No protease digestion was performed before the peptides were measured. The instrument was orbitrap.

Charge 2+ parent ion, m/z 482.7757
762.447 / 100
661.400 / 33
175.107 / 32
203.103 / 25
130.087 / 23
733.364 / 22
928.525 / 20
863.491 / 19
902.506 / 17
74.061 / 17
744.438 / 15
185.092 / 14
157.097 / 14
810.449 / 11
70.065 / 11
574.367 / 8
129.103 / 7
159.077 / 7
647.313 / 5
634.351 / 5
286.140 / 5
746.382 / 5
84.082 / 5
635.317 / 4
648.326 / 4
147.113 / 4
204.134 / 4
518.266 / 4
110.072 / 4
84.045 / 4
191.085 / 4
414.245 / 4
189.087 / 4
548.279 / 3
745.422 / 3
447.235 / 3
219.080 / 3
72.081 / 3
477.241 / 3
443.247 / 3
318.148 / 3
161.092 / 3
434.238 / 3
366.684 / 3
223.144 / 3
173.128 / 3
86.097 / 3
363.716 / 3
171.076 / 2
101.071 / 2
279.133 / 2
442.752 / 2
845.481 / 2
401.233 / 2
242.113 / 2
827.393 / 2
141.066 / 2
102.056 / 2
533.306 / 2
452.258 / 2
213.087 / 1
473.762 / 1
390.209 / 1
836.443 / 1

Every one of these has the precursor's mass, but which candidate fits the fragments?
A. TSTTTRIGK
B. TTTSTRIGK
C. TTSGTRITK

B, namely TTTSTRIGK. Match counts for b and y ions: 6 for A, 8 for B and 4 for C.

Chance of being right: 99%
Annotation:
762.45	y7
661.40	y6
175.11	a2
203.10	b2
130.09	y1-NH3
863.49	y8
74.06	a1
744.44	y7-H2O
185.09	b2-H2O
574.37	y5
129.10	y1-H2O
286.14	b3-H2O
84.08	imm. K-NH3
648.33	b6
147.11	y1
204.13	y2
189.09	internal-TS
745.42	y7-NH3
161.09	internal-TS-CO
86.10	imm. L/I
171.08	internal-TS-H2O
845.48	y8-H2O
Likely co-fragmented peptide: M[Oxidation]AVEAGQSR (2+), giving b2 219.08, b3 318.15, y3 390.21, y4 447.24, y5 518.27, y6 647.31, y7 746.38